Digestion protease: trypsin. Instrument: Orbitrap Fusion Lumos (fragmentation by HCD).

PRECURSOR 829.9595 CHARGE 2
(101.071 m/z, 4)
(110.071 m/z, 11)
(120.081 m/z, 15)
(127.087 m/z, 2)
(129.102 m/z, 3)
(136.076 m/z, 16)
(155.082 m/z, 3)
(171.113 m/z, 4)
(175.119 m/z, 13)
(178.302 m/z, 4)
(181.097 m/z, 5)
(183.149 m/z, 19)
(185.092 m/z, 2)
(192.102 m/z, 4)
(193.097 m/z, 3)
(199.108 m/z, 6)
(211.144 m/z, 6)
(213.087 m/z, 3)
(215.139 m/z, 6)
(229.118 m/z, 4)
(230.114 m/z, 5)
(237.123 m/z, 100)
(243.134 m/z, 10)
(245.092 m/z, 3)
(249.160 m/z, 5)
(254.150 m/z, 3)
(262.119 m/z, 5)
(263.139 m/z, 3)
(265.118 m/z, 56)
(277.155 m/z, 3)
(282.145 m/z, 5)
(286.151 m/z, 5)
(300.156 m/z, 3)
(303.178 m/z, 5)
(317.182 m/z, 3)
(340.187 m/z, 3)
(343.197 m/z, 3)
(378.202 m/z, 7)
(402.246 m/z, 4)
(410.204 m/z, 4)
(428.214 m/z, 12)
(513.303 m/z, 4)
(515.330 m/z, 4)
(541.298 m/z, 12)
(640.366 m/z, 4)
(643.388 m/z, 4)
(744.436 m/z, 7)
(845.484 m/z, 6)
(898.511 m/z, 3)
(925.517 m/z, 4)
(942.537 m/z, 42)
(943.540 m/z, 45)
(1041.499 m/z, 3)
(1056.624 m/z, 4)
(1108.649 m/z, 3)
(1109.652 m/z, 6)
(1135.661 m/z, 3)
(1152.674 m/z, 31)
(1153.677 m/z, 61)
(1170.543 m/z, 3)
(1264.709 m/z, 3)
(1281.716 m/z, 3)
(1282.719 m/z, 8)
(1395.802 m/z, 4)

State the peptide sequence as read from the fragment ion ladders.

Converting the precursor at m/z 829.9595 (2+) to neutral mass gives 1657.904 Da.

From the C-terminus, the y series, with water plus one proton (19.018) as its origin:
y1 175.119: +156.101 = R
y2 303.178: +128.059 = Q
y3 402.246: +99.068 = V
y4 515.330: +113.084 = L/I
y5 643.388: +128.058 = Q
y6 744.436: +101.048 = T
y7 845.484: +101.048 = T
y8 942.537: +97.053 = P
y10 1152.674: +210.137 = a mass that would fit L/I + P
y11 1281.716: +129.042 = E
Remainder from the last y ion to MH+: 377.20 = a stretch that the mass alone does not identify

b-ion series, N-terminus onward, starting at 1.007 (a proton):
b2 265.118: +264.111 = a mass that would fit T + Y
b3 378.202: +113.084 = L/I

Sequence with mass gaps: <gap 264.111>LE<gap 210.137>PTTQLVQR. L is written for L/I.

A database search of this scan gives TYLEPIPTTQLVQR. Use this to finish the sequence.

- TY: calculated 264.111, observed 264.111
- PI: calculated 210.137, observed 210.137
Peptide mass: 1657.904 Da (calculated).

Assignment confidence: secure, 99%
Peak identities:
175.119 y1+ +R
303.178 y2+ +Q
402.246 y3+ +V
515.330 y4+ +L
643.388 y5+ +Q
744.436 y6+ +T
845.484 y7+ +T
942.537 y8+ +P
1152.674 y10+ +PI
1281.716 y11+ +E
265.118 b2+ +TY
378.202 b3+ +L
286.151 y2-NH3+
925.517 y8-NH3+
237.123 a2+
171.113 int PT-CO
181.097 int PT-H2O
183.149 int PI-CO
199.108 int PT
211.144 int PI
215.139 int LE-CO
230.114 int TQ
243.134 int LE
249.160 int YL-CO
277.155 int YL
282.145 int PTT-H2O
300.156 int PTT
340.187 int LEP
343.197 int TQL
428.214 int PTTQ
541.298 int PTTQL
640.366 int PTTQLV
101.071 Imm-Q
136.076 Imm-Y
943.540 y8+ isotope